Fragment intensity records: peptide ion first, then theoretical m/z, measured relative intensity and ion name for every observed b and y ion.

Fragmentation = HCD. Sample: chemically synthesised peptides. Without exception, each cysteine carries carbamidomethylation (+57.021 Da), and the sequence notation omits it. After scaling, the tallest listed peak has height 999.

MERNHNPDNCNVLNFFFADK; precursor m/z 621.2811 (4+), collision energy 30
147.113 65 y1
262.140 41 y2
333.177 121 y3
334.650 26 b5++
391.672 92 b6++
461.516 22 b11+++
480.245 205 y4
497.712 58 b8++
554.733 242 b9++
627.314 267 y5
634.748 287 b10++
668.293 44 b16+++
668.293 44 b5
691.770 999 b11++
741.304 501 b12++
774.382 249 y6
782.336 147 b6
797.846 52 b13++
854.868 67 b14++
888.425 459 y7
928.402 46 b15++
994.416 32 b8
1001.509 198 y8

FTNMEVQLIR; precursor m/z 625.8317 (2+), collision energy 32
175.119 999 y1
249.123 174 b2
288.203 139 y2
363.166 123 b3
529.346 165 y4
628.414 255 y5
757.457 377 y6
888.497 403 y7
1002.540 443 y8
1103.588 67 y9

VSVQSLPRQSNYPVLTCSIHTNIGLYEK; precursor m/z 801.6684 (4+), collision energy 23
147.113 67 y1
187.108 245 b2
276.155 26 y2
286.176 75 b3
414.235 152 b4
439.219 48 y3
498.285 28 b9++
501.267 50 b5
537.783 49 y9++
598.823 84 b11++
609.324 36 y5
614.351 92 b6
615.657 523 y16+++
670.012 80 y17+++
680.354 204 b12++
717.856 44 y12++
728.881 42 b13++
768.380 162 y13++
778.415 43 b14++
824.922 254 y14++
864.108 933 y22+++
874.456 133 y15++
901.802 225 y23+++
922.982 999 y16++
930.813 863 y24+++
937.499 59 y8
973.499 752 y25+++
1004.514 88 y17++
1006.522 254 y26+++
1035.533 285 y27+++
1074.558 80 y9
1359.702 75 b12

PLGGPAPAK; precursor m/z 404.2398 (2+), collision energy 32
147.113 299 y1
211.144 206 b2
315.203 811 y3
483.293 208 y5
493.277 208 b6
597.336 999 y7
710.420 584 y8

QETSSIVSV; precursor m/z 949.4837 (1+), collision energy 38
205.118 85 y2
258.108 999 b2
359.156 300 b3
446.188 48 b4
533.220 59 b5
646.304 38 b6

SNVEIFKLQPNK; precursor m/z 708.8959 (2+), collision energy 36
147.113 53 y1
202.082 999 b2
261.156 143 y2
301.151 283 b3
358.208 495 y3
430.193 228 b4
437.761 17 y7++
486.267 53 y4
494.303 32 y8++
543.277 64 b5
558.824 12 y9++
599.351 97 y5
608.358 19 y10++
690.346 19 b6
727.446 125 y6
874.515 243 y7
931.525 54 b8
987.599 156 y8
1059.583 33 b9
1116.641 119 y9
1215.710 17 y10

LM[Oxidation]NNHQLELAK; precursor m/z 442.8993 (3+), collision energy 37
147.113 999 y1
218.150 843 y2
261.127 150 b2
313.639 37 b5++
331.234 384 y3
375.170 21 b3
377.669 191 b6++
419.743 166 y7++
460.277 210 y4
476.764 56 y8++
489.213 26 b4
533.786 89 y9++
573.361 304 y5
607.303 152 y10++
626.271 63 b5
701.419 199 y6
754.330 195 b6
838.478 121 y7
952.521 47 y8
996.457 110 b8

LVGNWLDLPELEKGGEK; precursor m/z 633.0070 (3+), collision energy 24
147.113 60 y1
213.160 431 b2
270.181 42 b3
384.224 29 b4
390.198 16 y4
493.761 86 y9++
518.293 33 y5
550.303 60 y10++
570.303 41 b5
607.817 118 y11++
647.336 19 y6
664.359 217 y12++
757.398 154 y13++
760.420 37 y7
798.414 24 b7
811.433 35 b15++
814.420 51 y14++
842.931 999 y15++
892.465 129 y16++
911.499 26 b8
986.515 65 y9
1214.626 23 y11

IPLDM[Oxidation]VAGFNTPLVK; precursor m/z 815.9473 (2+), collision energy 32
147.113 313 y1
211.144 983 b2
246.181 419 y2
324.228 132 b3
359.265 41 y3
439.255 233 b4
456.318 969 y4
557.366 163 y5
586.291 177 b5
671.409 168 y6
685.359 181 b6
710.879 23 y13++
756.396 147 b7
759.405 999 y14++
813.417 58 b8
818.477 101 y7
875.499 643 y8
946.536 854 y9
960.486 60 b9
1045.604 270 y10
1074.529 79 b10
1175.577 113 b11
1192.639 96 y11
1272.629 26 b12
1307.666 247 y12
1385.713 34 b13
1420.750 139 y13
1517.803 19 y14

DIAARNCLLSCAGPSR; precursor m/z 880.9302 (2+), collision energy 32
175.119 199 y1
229.118 124 b2
300.155 110 b3
359.204 43 y3
371.193 42 b4
416.225 100 y4
487.262 66 y5
527.294 72 b5
641.337 27 b6
647.293 54 y6
695.838 28 y12++
731.356 28 y13++
734.325 150 y7
766.875 58 y14++
801.367 39 b7
823.417 999 y15++
847.409 133 y8
914.451 55 b8
960.493 102 y9
1027.535 69 b9
1114.567 58 b10
1120.524 80 y10
1234.567 155 y11
1345.635 74 b12
1402.657 100 b13
1586.741 49 b15

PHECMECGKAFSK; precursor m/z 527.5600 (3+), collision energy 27
147.113 375 y1
234.145 181 y2
235.119 730 b2
392.641 199 b6++
399.202 215 y7++
452.250 178 y4
524.192 287 b4
609.259 369 y10++
637.367 198 y6
673.781 999 y11++
717.784 252 b12++
742.310 681 y12++
784.275 193 b6
797.397 283 y7

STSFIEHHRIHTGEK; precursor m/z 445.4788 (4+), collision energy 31
147.113 258 y1
189.087 336 b2
276.155 21 y2
333.177 93 y3
372.200 85 y9+++
415.215 76 y10+++
420.738 87 y7++
434.225 204 y4
452.909 191 y11+++
489.267 390 y8++
501.932 251 y12+++
530.943 334 y13+++
557.797 522 y9++
571.283 88 y5
604.812 83 b10++
622.318 716 y10++
673.342 45 b11++
678.860 999 y11++
684.367 86 y6
752.394 245 y12++
840.469 60 y7
977.528 130 y8

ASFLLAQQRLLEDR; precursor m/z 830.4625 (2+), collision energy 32
159.076 21 b2
175.119 999 y1
290.146 647 y2
306.145 326 b3
419.229 255 b4
465.262 11 y7++
508.288 21 b9++
532.313 117 b5
564.810 67 y9++
603.350 58 b6
621.352 67 y10++
645.357 132 y5
677.894 58 y11++
731.409 15 b7
751.428 58 y12++
794.944 20 y13++
859.467 16 b8
1015.568 104 b9
1128.652 84 b10
1241.736 110 b11
1370.779 456 b12
1485.806 782 b13